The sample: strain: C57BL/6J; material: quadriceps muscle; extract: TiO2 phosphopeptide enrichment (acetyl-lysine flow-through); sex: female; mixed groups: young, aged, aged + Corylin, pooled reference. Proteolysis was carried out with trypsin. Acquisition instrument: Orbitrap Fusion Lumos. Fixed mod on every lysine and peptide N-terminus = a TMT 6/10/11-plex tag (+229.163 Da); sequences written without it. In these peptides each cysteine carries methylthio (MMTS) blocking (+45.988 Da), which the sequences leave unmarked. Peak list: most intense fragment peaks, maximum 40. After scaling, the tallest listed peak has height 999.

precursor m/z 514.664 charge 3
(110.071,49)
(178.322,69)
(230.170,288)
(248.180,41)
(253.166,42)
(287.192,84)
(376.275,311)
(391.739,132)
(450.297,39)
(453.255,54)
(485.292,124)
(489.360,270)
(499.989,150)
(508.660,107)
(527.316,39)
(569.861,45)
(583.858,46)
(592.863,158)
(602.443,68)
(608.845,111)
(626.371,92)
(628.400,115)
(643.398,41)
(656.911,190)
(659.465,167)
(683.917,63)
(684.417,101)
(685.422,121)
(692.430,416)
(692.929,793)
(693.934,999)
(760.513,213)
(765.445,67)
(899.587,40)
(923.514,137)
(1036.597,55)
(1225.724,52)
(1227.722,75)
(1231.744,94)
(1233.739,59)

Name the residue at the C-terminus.
Lysine, written K.

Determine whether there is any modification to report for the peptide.
None.

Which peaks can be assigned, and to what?
mz,ion
376.28,y1
489.36,y2
602.44,y3
659.47,y4
760.51,y5
628.40,y9^2
287.19,b1
626.37,b4
391.74,b5^2
527.32,b8^2
583.86,b9^2
899.59,y6-NH3
450.30,y6-NH3^2
765.45,b5-NH3
923.51,b7-NH3
1036.60,b8-NH3
485.29,a3
508.66,precursor-H2O^3
230.17,whole tag

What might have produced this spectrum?
GPEIRTGLIK (prob. 99%)

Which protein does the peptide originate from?
Pyruvate kinase PKM (Pkm, P52480), residues 116 to 125.

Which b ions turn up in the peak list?
b1, b4, b5, b8 and b9.

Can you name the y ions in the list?
y1, y2, y3, y4, y5 and y9.